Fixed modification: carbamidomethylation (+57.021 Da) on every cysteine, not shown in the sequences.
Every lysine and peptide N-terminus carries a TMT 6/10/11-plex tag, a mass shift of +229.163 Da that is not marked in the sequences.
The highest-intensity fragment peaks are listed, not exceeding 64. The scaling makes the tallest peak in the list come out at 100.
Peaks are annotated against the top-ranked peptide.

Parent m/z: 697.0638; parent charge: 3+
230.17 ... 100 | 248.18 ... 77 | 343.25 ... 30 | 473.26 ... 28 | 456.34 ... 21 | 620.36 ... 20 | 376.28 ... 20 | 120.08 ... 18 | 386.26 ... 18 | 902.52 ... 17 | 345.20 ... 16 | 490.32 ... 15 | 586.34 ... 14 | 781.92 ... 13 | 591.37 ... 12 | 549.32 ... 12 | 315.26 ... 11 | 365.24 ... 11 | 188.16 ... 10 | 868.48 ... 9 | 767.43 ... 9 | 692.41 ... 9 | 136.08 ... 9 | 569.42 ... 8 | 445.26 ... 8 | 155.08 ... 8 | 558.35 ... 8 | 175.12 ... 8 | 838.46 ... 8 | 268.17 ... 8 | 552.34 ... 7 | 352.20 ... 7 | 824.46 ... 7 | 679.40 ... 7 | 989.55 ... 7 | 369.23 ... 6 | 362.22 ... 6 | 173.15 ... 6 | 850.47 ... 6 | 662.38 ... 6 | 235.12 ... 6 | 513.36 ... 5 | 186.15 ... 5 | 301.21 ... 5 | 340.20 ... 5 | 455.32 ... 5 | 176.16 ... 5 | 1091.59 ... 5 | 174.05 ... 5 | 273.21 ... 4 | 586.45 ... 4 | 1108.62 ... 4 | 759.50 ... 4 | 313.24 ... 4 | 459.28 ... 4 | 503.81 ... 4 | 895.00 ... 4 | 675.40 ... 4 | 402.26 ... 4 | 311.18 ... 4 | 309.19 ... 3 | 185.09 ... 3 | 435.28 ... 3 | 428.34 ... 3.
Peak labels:
175.12,y1 +R
369.23,y3 +PP
679.40,y6 +PGR
340.20,y6²⁺
1108.62,y11
895.00,y17²⁺
301.21,b1 +A
402.26,b2 +T
549.32,b3 +F
620.36,b4 +A
767.43,b5 +F
868.48,b6 +T
352.20,y3-NH3
662.38,y6-NH3
1091.59,y11-NH3
850.47,b6-H2O
273.21,a1
120.08,imm. F
230.17,cleaved tag
Rank 1: ATFAFTLGSALTPGRPPR
Assignment confidence: confident, 99%
Modified residues: only the fixed ones; Formula: C93[13C]4H154N25[15N]O25; Calculated monoisotopic mass: 2088.1683 Da; Mass error: +0.6 ppm; Explained intensity: 33%; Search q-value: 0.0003; Neutral mass: 2088.170 Da; Order not shown by the fragments: G8-T12, P13-R15

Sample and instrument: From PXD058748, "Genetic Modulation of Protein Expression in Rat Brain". Taxon: Rattus norvegicus. Cleaved with trypsin. Fragmentation by HCD; spectra measured on Orbitrap Fusion.